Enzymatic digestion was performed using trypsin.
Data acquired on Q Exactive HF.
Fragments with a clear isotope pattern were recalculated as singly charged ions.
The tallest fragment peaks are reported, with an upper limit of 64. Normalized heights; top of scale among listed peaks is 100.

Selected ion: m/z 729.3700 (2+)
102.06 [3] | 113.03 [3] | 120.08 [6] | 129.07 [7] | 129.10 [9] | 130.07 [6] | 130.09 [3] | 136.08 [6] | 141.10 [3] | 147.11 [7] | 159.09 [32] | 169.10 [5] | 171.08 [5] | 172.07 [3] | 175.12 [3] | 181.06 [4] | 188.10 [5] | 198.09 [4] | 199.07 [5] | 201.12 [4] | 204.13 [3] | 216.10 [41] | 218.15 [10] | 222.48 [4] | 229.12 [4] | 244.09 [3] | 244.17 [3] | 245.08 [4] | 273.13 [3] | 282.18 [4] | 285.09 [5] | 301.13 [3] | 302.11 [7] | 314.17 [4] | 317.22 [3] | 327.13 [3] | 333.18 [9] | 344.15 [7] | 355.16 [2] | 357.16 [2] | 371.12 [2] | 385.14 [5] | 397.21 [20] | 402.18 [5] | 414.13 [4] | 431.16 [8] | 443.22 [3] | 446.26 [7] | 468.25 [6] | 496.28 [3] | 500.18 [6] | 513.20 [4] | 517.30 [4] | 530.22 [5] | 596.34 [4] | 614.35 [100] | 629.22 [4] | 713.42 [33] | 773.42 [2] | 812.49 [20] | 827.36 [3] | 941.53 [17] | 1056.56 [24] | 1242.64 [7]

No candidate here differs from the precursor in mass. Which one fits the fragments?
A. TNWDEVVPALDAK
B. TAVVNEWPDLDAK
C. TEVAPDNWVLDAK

Option A: TNWDEVVPALDAK.

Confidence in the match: 0.99
Matched peaks: 147.11 is y1 +K, 218.15 is y2 +A, 333.18 is y3 +D, 446.26 is y4 +L, 517.30 is y5 +A, 614.35 is y6 +P, 713.42 is y7 +V, 812.49 is y8 +V, 941.53 is y9 +E, 1056.56 is y10 +D, 1242.64 is y11 +W, 216.10 is b2 +TN, 402.18 is b3 +W, 129.10 is y1-H2O, 130.09 is y1-NH3, 201.12 is y2-NH3, 596.34 is y6-H2O, 198.09 is b2-H2O, 199.07 is b2-NH3, 500.18 is b4-NH3, 629.22 is b5-NH3, 827.36 is b7-NH3, 188.10 is a2, 141.10 is int(PA-CO), 169.10 is int(PA), 229.12 is int(EV), 245.08 is int(DE), 273.13 is int(NW-CO), 282.18 is int(PAL), 301.13 is int(NW), 302.11 is int(WD), 344.15 is int(DEV), 397.21 is int(PALD), 431.16 is int(WDE), 443.22 is int(DEVV), 468.25 is int(PALDA), 530.22 is int(WDEV), 102.06 is immonium E, 159.09 is immonium W